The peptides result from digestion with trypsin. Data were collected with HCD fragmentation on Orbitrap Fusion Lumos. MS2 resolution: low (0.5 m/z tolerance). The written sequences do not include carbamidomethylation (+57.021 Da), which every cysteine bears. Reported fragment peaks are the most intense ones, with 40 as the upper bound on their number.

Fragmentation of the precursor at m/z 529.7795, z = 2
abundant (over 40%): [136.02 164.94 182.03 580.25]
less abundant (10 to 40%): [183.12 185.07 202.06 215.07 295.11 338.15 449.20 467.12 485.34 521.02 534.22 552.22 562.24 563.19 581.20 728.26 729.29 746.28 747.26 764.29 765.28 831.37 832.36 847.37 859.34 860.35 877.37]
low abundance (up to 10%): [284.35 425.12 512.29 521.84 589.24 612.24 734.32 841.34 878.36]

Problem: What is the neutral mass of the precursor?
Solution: 1057.544 Da; that is (m/z − 1.00728) times 2.

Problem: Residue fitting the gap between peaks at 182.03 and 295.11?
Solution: The spacing comes out at 113.08. That corresponds to leucine or isoleucine (L/I), residue mass 113.08.

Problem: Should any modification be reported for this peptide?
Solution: Negative.

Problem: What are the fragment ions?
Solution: 136.02 Imm-Y; 164.94 y1-NH3; 182.03 y1; 215.07 a2; 295.11 y2; 449.20 b4-H2O; 467.12 b4; 552.22 a5; 562.24 b5-H2O; 563.19 b5-H2O isotope; 580.25 b5; 581.20 b5 isotope; 729.29 y6; 746.28 b7-H2O; 764.29 b7; 765.28 b7 isotope; 859.34 b8-H2O; 860.35 b8-H2O isotope; 877.37 b8; 878.36 b8 isotope

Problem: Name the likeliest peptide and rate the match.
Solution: ELSHLPSLY
Conf.: 99%

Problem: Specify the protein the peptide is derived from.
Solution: Complement component C7 (C7, P10643), residues 279 to 287.

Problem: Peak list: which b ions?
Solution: b4, b5, b7 and b8.

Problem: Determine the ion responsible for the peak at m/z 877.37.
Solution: m/z 877.37 is labelled b8, which refers to the first 8 residues (ELSHLPSL), charge 1+.